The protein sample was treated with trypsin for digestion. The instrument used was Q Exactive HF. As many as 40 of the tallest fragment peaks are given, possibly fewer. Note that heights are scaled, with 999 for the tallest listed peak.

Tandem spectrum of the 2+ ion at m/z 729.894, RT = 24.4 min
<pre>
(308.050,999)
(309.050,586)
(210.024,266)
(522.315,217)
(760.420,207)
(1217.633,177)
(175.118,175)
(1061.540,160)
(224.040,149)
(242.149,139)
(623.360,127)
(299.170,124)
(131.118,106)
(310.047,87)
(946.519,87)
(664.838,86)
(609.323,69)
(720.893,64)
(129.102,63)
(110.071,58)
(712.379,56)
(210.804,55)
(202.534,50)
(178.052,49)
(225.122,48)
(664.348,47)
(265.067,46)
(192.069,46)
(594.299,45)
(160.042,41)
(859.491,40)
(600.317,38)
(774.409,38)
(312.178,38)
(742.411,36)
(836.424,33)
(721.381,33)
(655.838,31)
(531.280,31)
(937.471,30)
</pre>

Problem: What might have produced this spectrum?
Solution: {"LQGVDSVHTPLHR": 0.99}

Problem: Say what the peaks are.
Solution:
110.071	immonium H
175.118	y1
225.122	b2-NH3
242.149	b2
299.170	b3
312.178	y2
522.315	y4
531.280	y9^2
600.317	y11-H2O^2
609.323	y11^2
623.360	y5
664.348	y12-H2O^2
664.838	y12-NH3^2
720.893	precursor-H2O^2
721.381	precursor-NH3^2
742.411	y6-H2O
760.420	y6
836.424	b8
859.491	y7
937.471	b9
946.519	y8
1061.540	y9
1217.633	y11

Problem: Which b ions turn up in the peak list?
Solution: b2, b3, b8 and b9.

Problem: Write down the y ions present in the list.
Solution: y1, y2, y4, y5, y6, y7, y8, y9 and y11.